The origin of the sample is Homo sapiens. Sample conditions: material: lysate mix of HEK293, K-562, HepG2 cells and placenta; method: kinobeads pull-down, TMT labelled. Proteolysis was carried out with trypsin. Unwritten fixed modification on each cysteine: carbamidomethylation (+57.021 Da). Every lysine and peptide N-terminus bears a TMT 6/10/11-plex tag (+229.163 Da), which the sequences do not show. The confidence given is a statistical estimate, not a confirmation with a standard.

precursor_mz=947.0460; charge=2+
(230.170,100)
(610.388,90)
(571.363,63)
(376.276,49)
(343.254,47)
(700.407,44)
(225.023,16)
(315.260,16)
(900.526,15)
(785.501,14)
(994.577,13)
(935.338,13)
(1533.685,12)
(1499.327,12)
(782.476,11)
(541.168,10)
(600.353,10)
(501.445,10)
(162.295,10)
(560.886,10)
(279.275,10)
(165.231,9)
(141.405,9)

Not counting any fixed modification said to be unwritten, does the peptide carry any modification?
No, none to report.

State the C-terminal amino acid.
Lysine, written K.

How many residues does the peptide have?
A total of 13 residues.

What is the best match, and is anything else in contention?
LLDELSPNTAPHK, 0.99

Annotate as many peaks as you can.
230.170 → whole tag
315.260 → a1
343.254 → b1
376.276 → y1
571.363 → b3
610.388 → y3
700.407 → b4
782.476 → y5
900.526 → b6

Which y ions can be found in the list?
y1, y3 and y5.

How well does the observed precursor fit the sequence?
Theory gives m/z 947.0459; the error is then +0.1 ppm.

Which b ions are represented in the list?
b1, b3, b4 and b6.

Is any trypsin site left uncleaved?
Missed cleavages: none.